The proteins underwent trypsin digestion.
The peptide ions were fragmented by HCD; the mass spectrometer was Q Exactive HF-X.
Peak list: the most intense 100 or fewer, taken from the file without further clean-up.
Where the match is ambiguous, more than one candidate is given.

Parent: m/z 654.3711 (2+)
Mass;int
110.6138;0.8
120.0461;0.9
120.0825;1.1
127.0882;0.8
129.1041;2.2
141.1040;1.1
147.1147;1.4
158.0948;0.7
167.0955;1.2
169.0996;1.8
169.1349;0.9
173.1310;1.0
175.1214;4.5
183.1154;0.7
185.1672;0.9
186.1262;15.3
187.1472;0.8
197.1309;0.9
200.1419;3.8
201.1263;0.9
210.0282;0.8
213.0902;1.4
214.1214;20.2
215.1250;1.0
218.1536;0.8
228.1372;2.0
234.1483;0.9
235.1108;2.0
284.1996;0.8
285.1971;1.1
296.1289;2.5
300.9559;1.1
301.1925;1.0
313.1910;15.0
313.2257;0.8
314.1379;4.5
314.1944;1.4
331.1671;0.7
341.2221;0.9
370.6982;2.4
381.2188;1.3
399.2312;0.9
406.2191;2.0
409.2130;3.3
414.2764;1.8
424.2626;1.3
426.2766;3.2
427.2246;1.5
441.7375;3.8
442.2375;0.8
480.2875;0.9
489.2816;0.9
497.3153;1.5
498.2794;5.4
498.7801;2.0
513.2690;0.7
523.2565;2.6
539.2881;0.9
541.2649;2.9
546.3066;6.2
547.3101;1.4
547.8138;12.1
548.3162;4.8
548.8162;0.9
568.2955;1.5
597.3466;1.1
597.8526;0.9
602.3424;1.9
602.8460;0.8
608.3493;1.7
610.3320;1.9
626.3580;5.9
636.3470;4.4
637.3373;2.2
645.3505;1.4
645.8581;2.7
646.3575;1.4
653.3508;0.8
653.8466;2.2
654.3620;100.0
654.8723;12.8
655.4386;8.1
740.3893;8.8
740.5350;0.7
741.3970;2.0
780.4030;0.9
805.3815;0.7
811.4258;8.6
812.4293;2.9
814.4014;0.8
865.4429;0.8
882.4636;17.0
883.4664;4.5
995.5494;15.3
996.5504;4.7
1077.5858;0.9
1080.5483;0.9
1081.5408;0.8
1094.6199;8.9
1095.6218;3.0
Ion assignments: 175.1214 -> y1 +R; 489.2816 -> y4 +NSL; 546.3066 -> y5 +G; 740.3893 -> y6 +H[Carbamidomethyl]; 370.6982 -> y6 2+; 811.4258 -> y7 +A; 406.2191 -> y7 2+; 882.4636 -> y8 +A; 441.7375 -> y8 2+; 995.5494 -> y9 +I; 498.2794 -> y9 2+; 1094.6199 -> y10 +V; 547.8138 -> y10 2+; 597.3466 -> y11 2+ +V; 214.1214 -> b2 +NV; 313.1910 -> b3 +V; 426.2766 -> b4 +I; 497.3153 -> b5 +A; 158.0948 -> y1-NH3; 865.4429 -> y8-NH3; 1077.5858 -> y10-NH3; 480.2875 -> b5-NH3; 186.1262 -> a2; 285.1971 -> a3; 645.8581 -> precursor-NH3 2+; 173.1310 -> int. SL-CO; 183.1154 -> int. SL-H2O; 201.1263 -> int. SL; 284.1996 -> int. VIA; 215.1250 -> b2 13C; 314.1944 -> b3 13C; 442.2375 -> y8 2+ 13C; 498.7801 -> y9 2+ 13C; 547.3101 -> y5 13C; 548.3162 -> y10 2+ 13C; 548.8162 -> y10 2+ 13C2; 597.8526 -> y11 2+ 13C; 646.3575 -> precursor-NH3 2+ 13C; 741.3970 -> y6 13C; 812.4293 -> y7 13C; 883.4664 -> y8 13C; 996.5504 -> y9 13C; 1095.6218 -> y10 13C
Possible peptides: {"NVVIAAH[Carbamidomethyl]GNSLR": 0.90}
PTMs: carbamidomethylation on H7
Formula: C55H94N20O17
Monoisotopic mass: 1306.7106 Da
Precursor mass error: +13.0 ppm
Backbone bonds with an ion: 9 of 11
Precursor neutral mass: 1306.728 Da